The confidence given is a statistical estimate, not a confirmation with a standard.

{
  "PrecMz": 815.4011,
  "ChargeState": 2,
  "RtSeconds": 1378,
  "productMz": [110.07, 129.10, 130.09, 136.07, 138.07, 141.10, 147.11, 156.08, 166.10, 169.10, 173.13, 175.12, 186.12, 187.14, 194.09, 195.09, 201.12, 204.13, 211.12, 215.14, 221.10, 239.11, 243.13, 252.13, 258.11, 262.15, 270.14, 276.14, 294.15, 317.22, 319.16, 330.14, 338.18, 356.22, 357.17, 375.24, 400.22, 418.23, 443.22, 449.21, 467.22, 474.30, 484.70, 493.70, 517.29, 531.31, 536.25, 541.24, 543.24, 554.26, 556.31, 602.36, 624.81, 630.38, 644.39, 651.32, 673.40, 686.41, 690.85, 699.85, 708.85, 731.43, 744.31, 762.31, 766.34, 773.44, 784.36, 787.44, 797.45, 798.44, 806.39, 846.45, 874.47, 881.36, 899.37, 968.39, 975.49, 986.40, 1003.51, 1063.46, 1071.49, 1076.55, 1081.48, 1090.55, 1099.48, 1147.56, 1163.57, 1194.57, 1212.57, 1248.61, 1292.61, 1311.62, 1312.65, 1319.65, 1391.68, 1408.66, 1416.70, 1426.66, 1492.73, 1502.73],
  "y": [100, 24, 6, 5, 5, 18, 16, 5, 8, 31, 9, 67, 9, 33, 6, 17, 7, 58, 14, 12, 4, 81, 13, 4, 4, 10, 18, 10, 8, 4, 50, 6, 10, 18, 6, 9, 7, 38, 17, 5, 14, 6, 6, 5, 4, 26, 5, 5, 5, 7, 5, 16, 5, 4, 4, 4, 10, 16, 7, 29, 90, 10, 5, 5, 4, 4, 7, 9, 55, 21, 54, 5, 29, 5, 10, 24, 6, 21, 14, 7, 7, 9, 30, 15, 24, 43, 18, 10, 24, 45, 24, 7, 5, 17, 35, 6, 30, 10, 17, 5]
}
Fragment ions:
m/z 110.07: immonium H
m/z 129.10: y1-18
m/z 130.09: y1-17
m/z 147.11: y1
m/z 173.13: int(TV-28)
m/z 186.12: y2-18
m/z 201.12: int(TV)
m/z 204.13: y2
m/z 211.12: a2
m/z 221.10: b2-18
m/z 239.11: b2
m/z 319.16: y3
m/z 338.18: b3
m/z 400.22: y4-18
m/z 418.23: y4
m/z 449.21: b4-18
m/z 467.22: b4
m/z 484.70: b9-18^2
m/z 493.70: b9^2
m/z 531.31: y5
m/z 536.25: b5-18
m/z 541.24: b10-18^2
m/z 554.26: b5
m/z 644.39: y6
m/z 731.43: y7
m/z 766.34: b7-18
m/z 806.39: precursor-18^2
m/z 846.45: y8
m/z 881.36: b8-18
m/z 899.37: b8
m/z 968.39: b9-18
m/z 975.49: y9
m/z 986.40: b9
m/z 1071.49: a10
m/z 1076.55: y10
m/z 1081.48: b10-18
m/z 1099.48: b10
m/z 1163.57: y11
m/z 1194.57: b11-18
m/z 1212.57: b11
m/z 1292.61: y12
m/z 1391.68: y13
m/z 1408.66: b13-18
m/z 1426.66: b13
m/z 1492.73: y14
Likeliest peptide: HTVESTEDSIIVDGK - very high
Modified residues: none | Chemical formula: C68H112N18O28 | Theoretical neutral mass: 1628.7893 Da | Precursor error: -1.0 ppm | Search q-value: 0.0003 | Stretches of unproven order: none

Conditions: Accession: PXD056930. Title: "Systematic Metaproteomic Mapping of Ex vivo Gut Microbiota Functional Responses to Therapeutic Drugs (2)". Conditions of this sample: organism: human gut metagenome; material: feces (ex vivo cultured gut microbiota). For digestion, trypsin was used. Measured on Orbitrap Exploris 480 (HCD).